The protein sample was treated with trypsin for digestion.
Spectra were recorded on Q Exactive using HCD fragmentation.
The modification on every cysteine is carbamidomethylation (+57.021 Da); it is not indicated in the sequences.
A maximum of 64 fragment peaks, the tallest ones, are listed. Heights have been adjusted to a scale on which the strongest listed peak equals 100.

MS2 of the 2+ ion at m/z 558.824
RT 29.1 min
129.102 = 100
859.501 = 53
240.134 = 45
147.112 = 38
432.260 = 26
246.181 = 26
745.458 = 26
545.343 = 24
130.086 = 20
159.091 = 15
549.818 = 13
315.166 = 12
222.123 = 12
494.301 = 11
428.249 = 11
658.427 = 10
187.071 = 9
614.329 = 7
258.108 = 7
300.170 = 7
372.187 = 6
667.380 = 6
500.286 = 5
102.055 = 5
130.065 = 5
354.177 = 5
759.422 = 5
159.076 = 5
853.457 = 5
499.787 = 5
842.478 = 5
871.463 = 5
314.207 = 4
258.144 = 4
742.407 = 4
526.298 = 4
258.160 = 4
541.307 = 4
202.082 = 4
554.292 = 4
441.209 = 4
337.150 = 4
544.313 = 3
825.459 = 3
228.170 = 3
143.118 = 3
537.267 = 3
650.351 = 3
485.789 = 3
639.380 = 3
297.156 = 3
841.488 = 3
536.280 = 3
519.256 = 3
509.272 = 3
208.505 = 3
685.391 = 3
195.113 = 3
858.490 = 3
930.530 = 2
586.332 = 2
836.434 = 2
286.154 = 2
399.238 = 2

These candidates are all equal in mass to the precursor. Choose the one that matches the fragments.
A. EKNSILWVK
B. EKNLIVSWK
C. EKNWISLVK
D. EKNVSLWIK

Selected: A, EKNSILWVK.

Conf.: very high
Marked peaks: a1 = 102.055, y1-H2O = 129.102, y1-NH3 = 130.086, y1 = 147.112, Imm-W = 159.091, NS internal = 202.082, y2-H2O = 228.170, b2-H2O = 240.134, y2 = 246.181, b2 = 258.144, WV-CO internal = 258.160, WV internal = 286.154, NSI-H2O internal = 297.156, LW internal = 300.170, SIL internal = 314.207, NSI internal = 315.166, b3-H2O = 354.177, b3 = 372.187, LWV internal = 399.238, NSIL internal = 428.249, y3 = 432.260, b4-H2O = 441.209, y8-NH3 2+ = 485.789, y8 2+ = 494.301, SILW internal = 500.286, y4 = 545.343, precursor-H2O 2+ = 549.818, b5-H2O = 554.292, y5 = 658.427, b6-H2O = 667.380, b6 = 685.391, y6 = 745.458, y7-H2O = 841.488, y7-NH3 = 842.478, b7-H2O = 853.457, y7 = 859.501, b7 = 871.463